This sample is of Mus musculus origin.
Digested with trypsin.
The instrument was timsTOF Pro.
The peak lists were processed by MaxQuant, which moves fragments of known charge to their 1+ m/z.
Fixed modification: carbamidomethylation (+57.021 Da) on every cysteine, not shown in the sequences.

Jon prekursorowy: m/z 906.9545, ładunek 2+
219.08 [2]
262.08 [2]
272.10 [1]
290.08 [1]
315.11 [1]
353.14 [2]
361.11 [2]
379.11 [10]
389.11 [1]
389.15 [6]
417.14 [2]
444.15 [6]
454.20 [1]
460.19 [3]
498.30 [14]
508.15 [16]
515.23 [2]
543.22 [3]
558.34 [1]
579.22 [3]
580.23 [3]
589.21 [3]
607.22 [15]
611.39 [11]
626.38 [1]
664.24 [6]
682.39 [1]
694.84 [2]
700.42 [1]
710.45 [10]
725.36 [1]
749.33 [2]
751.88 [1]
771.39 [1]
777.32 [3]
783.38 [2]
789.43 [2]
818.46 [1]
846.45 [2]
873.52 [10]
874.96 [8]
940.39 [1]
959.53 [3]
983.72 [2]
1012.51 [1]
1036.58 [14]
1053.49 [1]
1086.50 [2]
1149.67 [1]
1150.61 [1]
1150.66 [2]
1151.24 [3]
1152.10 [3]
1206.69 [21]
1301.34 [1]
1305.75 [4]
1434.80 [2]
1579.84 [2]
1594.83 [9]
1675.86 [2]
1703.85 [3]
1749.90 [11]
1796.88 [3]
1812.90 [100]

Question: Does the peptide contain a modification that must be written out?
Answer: Yes, it has oxidation on M1.

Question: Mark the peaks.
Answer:
y4 498.30
y5 +L 611.39
y6 +V 710.45
y7 +Y 873.52
y8 +Y 1036.58
y9 +L 1149.67
y10 +G 1206.69
y11 +V 1305.75
y12 +E 1434.80
y13 +C 1594.83
b2 +M[+15.9949]A 219.08
b3 +C 379.11
b4 +E 508.15
b5 +V 607.22
b6 +G 664.24
b7 +L 777.32
b8 +Y 940.39
b13++ 783.38
b3-CH4SO 315.11
b4-CH4SO 444.15
b5-CH4SO 543.22
b5-H2O 589.21
a7 749.33
precursor-CH4SO++ 874.96
precursor 1812.90
internal CE 290.08
internal CEV 389.15
internal ACEV 460.19

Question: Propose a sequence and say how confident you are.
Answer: M[+15.9949]ACEVGLYYVLHITK
Probability: 99%

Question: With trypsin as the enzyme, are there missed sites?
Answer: No missed sites.

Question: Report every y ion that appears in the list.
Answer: y4, y5, y6, y7, y8, y9, y10, y11, y12 and y13.

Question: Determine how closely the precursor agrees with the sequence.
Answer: The calculated m/z equals 906.9548; accordingly, the error equals -0.3 ppm.